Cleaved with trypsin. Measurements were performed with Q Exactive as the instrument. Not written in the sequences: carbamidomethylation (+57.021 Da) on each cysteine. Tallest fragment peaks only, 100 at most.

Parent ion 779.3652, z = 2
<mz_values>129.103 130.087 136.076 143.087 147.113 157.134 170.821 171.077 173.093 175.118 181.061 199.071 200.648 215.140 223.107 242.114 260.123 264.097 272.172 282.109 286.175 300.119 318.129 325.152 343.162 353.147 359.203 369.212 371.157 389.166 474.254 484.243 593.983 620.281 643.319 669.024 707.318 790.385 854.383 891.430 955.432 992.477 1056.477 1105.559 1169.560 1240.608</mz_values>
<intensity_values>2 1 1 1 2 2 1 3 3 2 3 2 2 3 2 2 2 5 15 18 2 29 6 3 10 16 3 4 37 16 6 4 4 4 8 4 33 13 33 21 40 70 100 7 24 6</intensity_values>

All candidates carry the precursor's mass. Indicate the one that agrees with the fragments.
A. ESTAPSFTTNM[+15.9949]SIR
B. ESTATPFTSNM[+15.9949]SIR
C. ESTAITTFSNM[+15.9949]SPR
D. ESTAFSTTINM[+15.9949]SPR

ESTAITTFSNM[+15.9949]SPR, option C.

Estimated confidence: 0.99
Matched peaks:
* 173.093 = internal TA
* 175.118 = y1
* 199.071 = b2-H2O
* 215.140 = internal IT
* 242.114 = internal STA-H2O
* 260.123 = internal STA
* 272.172 = y2
* 286.175 = internal TAI
* 300.119 = b3-H2O
* 318.129 = b3
* 359.203 = y3
* 371.157 = b4-H2O
* 389.166 = b4
* 484.243 = b5-H2O
* 620.281 = y5
* 643.319 = y6-CH4SO
* 707.318 = y6
* 790.385 = y7-CH4SO
* 854.383 = y7
* 891.430 = y8-CH4SO
* 955.432 = y8
* 992.477 = y9-CH4SO
* 1056.477 = y9
* 1105.559 = y10-CH4SO
* 1169.560 = y10
* 1240.608 = y11